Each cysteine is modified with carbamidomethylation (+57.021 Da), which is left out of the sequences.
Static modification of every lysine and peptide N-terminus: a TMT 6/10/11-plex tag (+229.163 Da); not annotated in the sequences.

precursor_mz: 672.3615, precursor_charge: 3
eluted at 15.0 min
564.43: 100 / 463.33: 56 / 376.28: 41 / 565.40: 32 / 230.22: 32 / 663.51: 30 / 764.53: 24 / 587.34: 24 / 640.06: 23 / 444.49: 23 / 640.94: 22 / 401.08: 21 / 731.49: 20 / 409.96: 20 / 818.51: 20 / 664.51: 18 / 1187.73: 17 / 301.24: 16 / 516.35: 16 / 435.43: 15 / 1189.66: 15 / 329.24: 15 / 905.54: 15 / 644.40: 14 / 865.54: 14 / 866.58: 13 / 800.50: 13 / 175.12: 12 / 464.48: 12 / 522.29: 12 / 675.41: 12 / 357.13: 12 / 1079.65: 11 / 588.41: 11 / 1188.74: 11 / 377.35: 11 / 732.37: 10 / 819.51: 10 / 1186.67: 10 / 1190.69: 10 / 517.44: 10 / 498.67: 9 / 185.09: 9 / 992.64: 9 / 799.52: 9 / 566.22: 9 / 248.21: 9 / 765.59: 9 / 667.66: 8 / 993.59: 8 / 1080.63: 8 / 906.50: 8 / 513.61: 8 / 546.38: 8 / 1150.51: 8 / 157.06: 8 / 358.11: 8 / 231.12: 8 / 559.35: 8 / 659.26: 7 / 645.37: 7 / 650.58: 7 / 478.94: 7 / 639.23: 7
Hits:
  ASQASGSSSSATTVTSK (confident)
Monoisotopic mass: 2014.0584 Da
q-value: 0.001
Protein's organism: Homo sapiens
Observed mass: 2014.063 Da
Stretches of unproven order: S2-Q3, S5-G6
Matched peaks: 301.24 (b(1)), 376.28 (y(1)), 377.35 (y(1) iso1), 444.49 (b(8)-18^2), 463.33 (y(2)), 464.48 (y(2) iso1), 516.35 (b(3)), 546.38 (y(3)-18), 559.35 (a(4)), 564.43 (y(3)), 565.40 (y(3) iso1), 587.34 (b(4)), 588.41 (b(4) iso1), 663.51 (y(4)), 731.49 (b(6)), 732.37 (b(6) iso1), 764.53 (y(5)), 765.59 (y(5) iso1), 800.50 (b(7)-18), 818.51 (b(7)), 819.51 (b(7) iso1), 865.54 (y(6)), 905.54 (b(8)), 906.50 (b(8) iso1), 992.64 (b(9)), 1079.65 (b(10)), 1080.63 (b(10) iso1), 1150.51 (b(11))

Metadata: Sample source (organism): Homo sapiens. Protein digestion was performed with trypsin. Instrument: Orbitrap Fusion; fragmentation: HCD. Fragment masses are of low resolution, good to about 0.5 m/z.